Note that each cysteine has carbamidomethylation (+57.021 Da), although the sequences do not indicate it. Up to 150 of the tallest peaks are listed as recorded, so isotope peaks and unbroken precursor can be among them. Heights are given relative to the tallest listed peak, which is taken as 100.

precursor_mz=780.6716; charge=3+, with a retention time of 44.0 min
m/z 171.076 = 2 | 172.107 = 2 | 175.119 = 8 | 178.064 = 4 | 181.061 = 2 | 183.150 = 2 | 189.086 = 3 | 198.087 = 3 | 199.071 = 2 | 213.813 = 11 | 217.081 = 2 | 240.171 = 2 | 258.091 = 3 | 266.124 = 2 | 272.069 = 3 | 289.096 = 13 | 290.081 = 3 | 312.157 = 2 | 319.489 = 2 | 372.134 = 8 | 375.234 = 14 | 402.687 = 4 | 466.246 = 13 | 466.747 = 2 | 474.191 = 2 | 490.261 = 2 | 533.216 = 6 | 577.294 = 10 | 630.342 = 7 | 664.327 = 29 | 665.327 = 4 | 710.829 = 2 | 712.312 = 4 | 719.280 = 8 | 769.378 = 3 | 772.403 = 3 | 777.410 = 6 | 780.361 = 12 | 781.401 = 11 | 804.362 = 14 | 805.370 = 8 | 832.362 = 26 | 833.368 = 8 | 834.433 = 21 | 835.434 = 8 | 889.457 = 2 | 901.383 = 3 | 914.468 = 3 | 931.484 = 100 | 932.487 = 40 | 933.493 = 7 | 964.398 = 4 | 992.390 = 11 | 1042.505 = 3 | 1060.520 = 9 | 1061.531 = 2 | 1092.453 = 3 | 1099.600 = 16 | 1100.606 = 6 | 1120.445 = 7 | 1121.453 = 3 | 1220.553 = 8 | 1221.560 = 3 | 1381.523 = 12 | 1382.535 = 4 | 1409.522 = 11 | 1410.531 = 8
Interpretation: SECREGICQCEPGLSSDSLR
Assignment confidence: confident, 99%
Other possibilities: none found
Modified residues: only the fixed ones | Theoretical neutral mass: 2338.9940 Da | Mass error: -0.5 ppm | Share of listed intensity explained: 79% | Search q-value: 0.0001 | Observed mass: 2338.993 Da
Matched peaks:
mz,ion
175.119,y(1)
375.234,y(3)
490.261,y(4)
577.294,y(5)
664.327,y(6)
777.410,y(7)
834.433,y(8)
931.484,y(9)
466.246,y(9)²⁺
1060.520,y(10)
1220.553,y(11)
217.081,b(2)
533.216,b(4)
719.280,b(6)
832.362,b(7)
992.390,b(8)
1120.445,b(9)
1409.522,b(11)
914.468,y(9)-NH3
1042.505,y(10)-H2O
199.071,b(2)-H2O
189.086,a(2)
804.362,a(7)
964.398,a(8)
1092.453,a(9)
1381.523,a(11)
272.069,int(EC-H2O)
289.096,int(CQ)
290.081,int(EC)
466.747,y(9)²⁺ iso1
665.327,y(6) iso1
805.370,a(7) iso1
833.368,b(7) iso1
835.434,y(8) iso1
932.487,y(9) iso1
933.493,y(9) iso2
1061.531,y(10) iso1
1121.453,b(9) iso1
1221.560,y(11) iso1
1382.535,a(11) iso1
1410.531,b(11) iso1

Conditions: The sample material stems from Dreissena polymorpha. Digestion: trypsin. Acquisition instrument: Q Exactive HF.